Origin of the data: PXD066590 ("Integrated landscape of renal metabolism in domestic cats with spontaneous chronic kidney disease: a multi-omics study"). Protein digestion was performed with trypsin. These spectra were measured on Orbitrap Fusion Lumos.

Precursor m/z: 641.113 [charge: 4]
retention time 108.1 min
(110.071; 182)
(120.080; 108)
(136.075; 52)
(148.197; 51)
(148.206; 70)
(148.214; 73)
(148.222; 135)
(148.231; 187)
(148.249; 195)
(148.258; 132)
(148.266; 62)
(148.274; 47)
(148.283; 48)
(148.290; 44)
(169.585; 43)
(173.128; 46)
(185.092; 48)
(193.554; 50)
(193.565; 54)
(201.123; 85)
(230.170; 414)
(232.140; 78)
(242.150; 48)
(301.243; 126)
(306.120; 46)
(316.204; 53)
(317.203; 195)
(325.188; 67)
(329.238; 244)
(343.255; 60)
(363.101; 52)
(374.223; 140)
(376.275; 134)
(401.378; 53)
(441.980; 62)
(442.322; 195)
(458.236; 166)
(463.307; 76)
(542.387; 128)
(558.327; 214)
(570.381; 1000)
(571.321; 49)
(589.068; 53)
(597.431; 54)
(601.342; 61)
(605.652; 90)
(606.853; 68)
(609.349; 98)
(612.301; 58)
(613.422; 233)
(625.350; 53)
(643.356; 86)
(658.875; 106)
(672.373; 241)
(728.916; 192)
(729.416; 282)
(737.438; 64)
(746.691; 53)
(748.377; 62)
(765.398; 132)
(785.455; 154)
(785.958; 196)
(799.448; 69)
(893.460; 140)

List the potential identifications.
(tmt)-LQGDK(tmt)DPMLIVQGHLPEGR [confident]

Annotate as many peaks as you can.
immonium H at 110.071, cleaved tag at 230.170, y2 at 232.140, b1 at 343.255, y4 at 458.236, b6++ at 558.327, y5 at 571.321, y11-NH3++ at 601.342, b7++ at 606.853, b4-H2O at 625.350, b4 at 643.356, b8++ at 672.373, b9++ at 728.916, b9++ 13C at 729.416, y7-NH3 at 748.377, y7 at 765.398, b10++ at 785.455, b10++ 13C at 785.958, y8 at 893.460

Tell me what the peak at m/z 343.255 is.
The signal at m/z 343.255 is annotated b1: the first residue (L), charge 1+.